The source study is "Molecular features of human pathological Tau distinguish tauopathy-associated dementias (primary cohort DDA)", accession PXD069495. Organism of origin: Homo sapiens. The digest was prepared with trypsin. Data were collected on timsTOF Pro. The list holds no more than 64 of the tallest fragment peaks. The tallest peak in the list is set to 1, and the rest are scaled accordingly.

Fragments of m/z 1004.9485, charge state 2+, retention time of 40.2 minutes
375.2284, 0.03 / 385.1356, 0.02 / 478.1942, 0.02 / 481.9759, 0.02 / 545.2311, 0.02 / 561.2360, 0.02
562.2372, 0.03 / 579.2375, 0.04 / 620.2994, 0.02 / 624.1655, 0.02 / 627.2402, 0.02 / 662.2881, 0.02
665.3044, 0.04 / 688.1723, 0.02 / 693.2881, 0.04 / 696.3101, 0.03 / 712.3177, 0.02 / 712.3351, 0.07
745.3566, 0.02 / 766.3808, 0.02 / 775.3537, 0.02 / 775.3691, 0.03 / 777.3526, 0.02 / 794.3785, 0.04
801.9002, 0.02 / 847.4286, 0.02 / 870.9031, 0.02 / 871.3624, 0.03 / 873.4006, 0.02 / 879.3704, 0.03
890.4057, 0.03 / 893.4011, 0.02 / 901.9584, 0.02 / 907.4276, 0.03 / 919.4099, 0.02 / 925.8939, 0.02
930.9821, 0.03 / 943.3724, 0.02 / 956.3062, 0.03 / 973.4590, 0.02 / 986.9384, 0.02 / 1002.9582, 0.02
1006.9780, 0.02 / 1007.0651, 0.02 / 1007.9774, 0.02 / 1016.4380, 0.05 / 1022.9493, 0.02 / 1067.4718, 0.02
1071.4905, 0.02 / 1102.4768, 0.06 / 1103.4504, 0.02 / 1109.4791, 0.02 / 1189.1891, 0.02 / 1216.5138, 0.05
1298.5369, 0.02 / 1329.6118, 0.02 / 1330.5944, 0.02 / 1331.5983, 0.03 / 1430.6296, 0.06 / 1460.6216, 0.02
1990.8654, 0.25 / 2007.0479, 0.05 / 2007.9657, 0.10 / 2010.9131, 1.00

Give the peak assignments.
y_3: 375.2284
b_4: 478.1942
b_5-H2O: 561.2360
b_5: 579.2375
b_6-H2O: 662.2881
y_11++: 665.3044
y_5: 712.3351
b_7-H2O: 775.3691
y_15-NH3++: 879.3704
b_8-NH3: 890.4057
b_8: 907.4276
y_9: 1102.4768
y_10: 1216.5138
y_11: 1329.6118
y_12: 1430.6296
b_13: 1460.6216

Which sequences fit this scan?
AYQDTTLNSSSEYC[Propionamide]VEK
Certainty: high, 99%
Close rivals: n/a

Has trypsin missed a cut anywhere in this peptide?
It has none.

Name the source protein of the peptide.
Putative pre-mRNA-splicing factor ATP-dependent RNA helicase DHX32 (DHX32, Q7L7V1), residues 553 to 569.

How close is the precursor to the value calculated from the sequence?
Calc. m/z 1004.9439, error +4.6 ppm.